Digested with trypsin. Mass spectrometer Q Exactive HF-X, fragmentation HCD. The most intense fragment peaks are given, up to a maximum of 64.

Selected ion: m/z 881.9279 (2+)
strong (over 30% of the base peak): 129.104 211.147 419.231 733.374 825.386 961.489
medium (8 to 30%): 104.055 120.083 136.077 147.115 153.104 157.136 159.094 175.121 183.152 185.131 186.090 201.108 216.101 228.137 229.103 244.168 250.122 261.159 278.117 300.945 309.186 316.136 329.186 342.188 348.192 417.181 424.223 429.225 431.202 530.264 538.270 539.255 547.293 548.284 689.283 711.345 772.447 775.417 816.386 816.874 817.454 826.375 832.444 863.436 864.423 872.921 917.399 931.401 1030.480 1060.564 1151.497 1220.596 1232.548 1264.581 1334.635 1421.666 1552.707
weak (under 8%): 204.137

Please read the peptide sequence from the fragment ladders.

The precursor at m/z 881.9279, charge 2+, has a neutral mass of 1761.841 Da.

Start at 19.018 (water plus a proton) and follow the y series from the C-terminus:
y1 147.115: +128.097 = K
y2 261.159: +114.044 = N
y3 348.192: +87.033 = S
y4 419.231: +71.039 = A
y5 547.293: +128.062 = Q
y6 733.374: +186.081 = W
y7 832.444: +99.070 = V
y8 961.489: +129.045 = E
y9 1060.564: +99.075 = V
y10 1220.596: +160.032 = C(+57.02)
y11 1334.635: +114.039 = N
y12 1421.666: +87.031 = S
y13 1552.707: +131.041 = M
Gap between the last y ion and the whole peptide (MH+): 210.14 = a mass that would fit L/I + P

The b ions, taken from the N-terminus, build up from a proton (1.007):
b2 211.147: +210.140 = a mass that would fit L/I + P
b3 342.188: +131.041 = M
b4 429.225: +87.037 = S
b ion 1030.480: +601.255 = an unassigned stretch

From these steps alone: (210.140 Da)MSNC(+57.02)VEVWQASNK.

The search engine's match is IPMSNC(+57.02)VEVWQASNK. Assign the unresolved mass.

IP accounts for the 210.140 gap (calc. 210.137).
Peptide mass: 1761.818 Da (calculated).

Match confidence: very strong
Labelled peaks:
147.115,y1
261.159,y2
348.192,y3
419.231,y4
547.293,y5
733.374,y6
832.444,y7
961.489,y8
1060.564,y9
1220.596,y10
1334.635,y11
1421.666,y12
711.345,y12++
1552.707,y13
825.386,y14++
211.147,b2
342.188,b3
429.225,b4
1030.480,b9
129.104,y1-H2O
530.264,y5-NH3
816.386,y14-H2O++
816.874,y14-NH3++
183.152,a2
872.921,precursor-H2O++
201.108,internal-PM-CO
229.103,internal-PM
316.136,internal-PMS
689.283,internal-PMSNC(+57.02)V
104.055,immonium M
159.094,immonium W